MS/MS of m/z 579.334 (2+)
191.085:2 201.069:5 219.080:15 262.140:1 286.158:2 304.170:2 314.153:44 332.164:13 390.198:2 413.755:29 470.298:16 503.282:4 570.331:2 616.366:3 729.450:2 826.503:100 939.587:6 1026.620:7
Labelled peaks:
y2+ +DK: 262.140
y3+ +Q: 390.198
y4+ +L: 503.282
y5+ +L: 616.366
y6+ +L: 729.450
y7+ +P: 826.503
y7++: 413.755
y8+ +I: 939.587
y8++: 470.298
y9+ +S: 1026.620
b2+ +MS: 219.080
b3+ +I: 332.164
b2-H2O+: 201.069
b3-H2O+: 314.153
a2+: 191.085
a3+: 304.170
prec-H2O++: 570.331
Shortlist:
  MSIPLLLQDK (prob. 0.99)
Mods: none
Chemical formula: C52H92N12O15S
Bonds covered: 8 of 9
Measured neutral mass: 1156.653 Da
Stretches of unproven order: D9-K10

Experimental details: Sample details: run type: standard. Ions fragmented via HCD. Origin: chemical peptide synthesis.